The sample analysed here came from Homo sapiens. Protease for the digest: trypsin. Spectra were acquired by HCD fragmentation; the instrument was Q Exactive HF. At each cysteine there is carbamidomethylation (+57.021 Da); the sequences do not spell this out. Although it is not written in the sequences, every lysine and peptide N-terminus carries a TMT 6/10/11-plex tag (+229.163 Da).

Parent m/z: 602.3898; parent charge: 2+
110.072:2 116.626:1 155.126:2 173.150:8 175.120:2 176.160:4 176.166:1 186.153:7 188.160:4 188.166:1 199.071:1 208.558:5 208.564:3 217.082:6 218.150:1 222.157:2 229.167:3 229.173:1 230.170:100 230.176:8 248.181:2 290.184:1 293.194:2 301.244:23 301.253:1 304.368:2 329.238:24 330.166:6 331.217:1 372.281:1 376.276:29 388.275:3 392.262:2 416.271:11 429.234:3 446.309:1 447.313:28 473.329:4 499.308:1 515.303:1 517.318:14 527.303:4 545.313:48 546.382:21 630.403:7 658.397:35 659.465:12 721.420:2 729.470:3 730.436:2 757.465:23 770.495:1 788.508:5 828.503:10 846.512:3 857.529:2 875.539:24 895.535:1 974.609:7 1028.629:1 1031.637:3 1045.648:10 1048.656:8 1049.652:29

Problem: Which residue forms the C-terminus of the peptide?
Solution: Residue: lysine (K).

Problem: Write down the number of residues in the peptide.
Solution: Residues: 7.

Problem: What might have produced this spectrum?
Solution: VSEIVAK [firm, 99%]

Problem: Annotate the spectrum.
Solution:
| m/z | ion |
|---|---|
| 230.170 | cleaved tag |
| 545.313 | b3 |
| 658.397 | b4 |
| 376.276 | y1 |
| 447.313 | y2 |
| 329.238 | b1 |
| 875.539 | y6 |
| 301.244 | a1 |
| 757.465 | b5 |
| 546.382 | y3 |
| 517.318 | a3 |
| 659.465 | y4 |
| 416.271 | b2 |
| 828.503 | b6 |
| 630.403 | a4 |
| 217.082 | internal SE |
| 330.166 | internal SEI |
| 788.508 | y5 |
| 527.303 | b3-H2O |
| 429.234 | internal SEIV |
| 388.275 | a2 |
| 729.470 | a5 |
| 857.529 | y6-H2O |
| 199.071 | internal SE-H2O |
| 770.495 | y5-H2O |

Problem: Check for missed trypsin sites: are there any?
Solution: No missed sites.

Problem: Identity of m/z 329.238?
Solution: Identity of m/z 329.238: b1 - the first residue (V), charge 1+.